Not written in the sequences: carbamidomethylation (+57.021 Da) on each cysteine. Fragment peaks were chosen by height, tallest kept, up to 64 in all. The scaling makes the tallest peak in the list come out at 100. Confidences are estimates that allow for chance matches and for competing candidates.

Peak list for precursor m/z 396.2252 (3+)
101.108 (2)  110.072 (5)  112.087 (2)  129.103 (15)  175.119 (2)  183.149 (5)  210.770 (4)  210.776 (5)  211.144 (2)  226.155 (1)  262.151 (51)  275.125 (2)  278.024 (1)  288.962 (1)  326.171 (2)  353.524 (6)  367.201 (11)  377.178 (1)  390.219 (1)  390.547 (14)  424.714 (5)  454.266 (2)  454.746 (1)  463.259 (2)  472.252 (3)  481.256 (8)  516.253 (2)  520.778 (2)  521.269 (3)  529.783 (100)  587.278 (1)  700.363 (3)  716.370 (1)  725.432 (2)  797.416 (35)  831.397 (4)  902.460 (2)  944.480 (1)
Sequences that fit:
1. KPIDSLRDSR, probability 99%
Modifications: none
Protein match: Serine/arginine repetitive matrix protein 2 (SRRM2, Q9UQ35)
Fragment ions: 101.108 is a1 | 112.087 is imm(R-NH3) | 175.119 is y1 | 183.149 is int. PI-CO | 211.144 is int. PI | 226.155 is b2 | 262.151 is y2 | 326.171 is int. PID | 353.524 is y9³⁺ | 367.201 is y6²⁺ | 377.178 is y3 | 390.219 is parent-H2O³⁺ | 390.547 is parent-NH3³⁺ | 424.714 is y7²⁺ | 454.266 is b4 | 454.746 is b8-NH3²⁺ | 463.259 is b8²⁺ | 472.252 is y8-H2O²⁺ | 481.256 is y8²⁺ | 516.253 is y4-NH3 | 520.778 is y9-H2O²⁺ | 521.269 is y9-NH3²⁺ | 529.783 is y9²⁺ | 716.370 is y6-NH3 | 831.397 is y7-NH3 | 944.480 is y8-NH3

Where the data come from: Sample origin: Homo sapiens. Sample conditions: strain: U2OS; material: cells; extract: SUMO-modified peptides enriched; method: Q Exactive HF, fractionated; fraction: fraction 4. Proteins were digested with trypsin. Fragmentation by HCD.